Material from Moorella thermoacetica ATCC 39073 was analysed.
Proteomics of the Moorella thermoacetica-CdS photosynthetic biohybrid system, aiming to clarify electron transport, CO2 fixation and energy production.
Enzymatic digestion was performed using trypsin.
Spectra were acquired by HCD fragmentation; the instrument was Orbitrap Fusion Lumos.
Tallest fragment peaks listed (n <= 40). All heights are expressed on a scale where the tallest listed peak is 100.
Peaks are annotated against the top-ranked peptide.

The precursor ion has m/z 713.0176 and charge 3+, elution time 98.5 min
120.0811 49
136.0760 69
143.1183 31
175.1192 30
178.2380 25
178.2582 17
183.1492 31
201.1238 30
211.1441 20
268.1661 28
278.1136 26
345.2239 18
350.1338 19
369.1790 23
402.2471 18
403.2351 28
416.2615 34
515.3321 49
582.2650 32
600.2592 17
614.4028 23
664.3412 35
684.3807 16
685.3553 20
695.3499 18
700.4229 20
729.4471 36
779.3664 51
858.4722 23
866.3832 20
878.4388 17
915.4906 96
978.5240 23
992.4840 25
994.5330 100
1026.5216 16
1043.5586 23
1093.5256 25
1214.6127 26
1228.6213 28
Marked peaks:
700.42,y6
866.38,b7
120.08,imm(F)
Top hit: [-17.0265]-QVFQQHDLPDDMPELTIK
Estimated confidence: 60%
Other candidates: none
Observed mass: 2136.031 Da
Likely co-fragmented peptide: GIYGEYLINAQGEDVVAGIR, 3+, precursor 713.04. Ions: y1 175.12, y3 345.22, y4 416.26, y5 515.33, y6 614.40, y8 858.47, y9 915.49, y12 1228.62